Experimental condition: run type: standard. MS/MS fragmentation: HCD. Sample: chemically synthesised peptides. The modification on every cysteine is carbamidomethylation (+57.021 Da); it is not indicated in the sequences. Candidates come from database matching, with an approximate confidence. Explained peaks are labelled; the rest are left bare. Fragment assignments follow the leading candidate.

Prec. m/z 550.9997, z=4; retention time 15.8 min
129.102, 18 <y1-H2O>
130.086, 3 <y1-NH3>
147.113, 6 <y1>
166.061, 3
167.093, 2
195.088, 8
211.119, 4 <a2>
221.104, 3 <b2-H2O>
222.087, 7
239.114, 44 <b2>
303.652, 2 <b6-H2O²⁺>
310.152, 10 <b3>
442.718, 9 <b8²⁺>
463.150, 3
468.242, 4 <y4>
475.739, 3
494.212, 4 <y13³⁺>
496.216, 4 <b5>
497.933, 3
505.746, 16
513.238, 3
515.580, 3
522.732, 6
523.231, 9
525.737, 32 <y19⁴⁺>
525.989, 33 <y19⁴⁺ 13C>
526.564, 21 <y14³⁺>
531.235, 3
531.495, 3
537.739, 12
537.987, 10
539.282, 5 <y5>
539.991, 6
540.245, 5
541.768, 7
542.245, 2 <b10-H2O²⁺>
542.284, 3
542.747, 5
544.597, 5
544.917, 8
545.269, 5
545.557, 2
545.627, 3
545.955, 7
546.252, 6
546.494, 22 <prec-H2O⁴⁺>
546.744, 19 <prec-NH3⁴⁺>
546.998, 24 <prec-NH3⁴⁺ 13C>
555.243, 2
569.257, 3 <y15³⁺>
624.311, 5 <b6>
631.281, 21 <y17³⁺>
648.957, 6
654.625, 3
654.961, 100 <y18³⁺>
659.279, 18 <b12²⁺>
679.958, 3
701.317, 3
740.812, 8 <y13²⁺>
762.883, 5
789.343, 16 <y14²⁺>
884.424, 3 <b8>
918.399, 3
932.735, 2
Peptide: THAGEKPYGCSECGKAFSSK, probability 0.99
Monoisotopic mass: 2199.9677 Da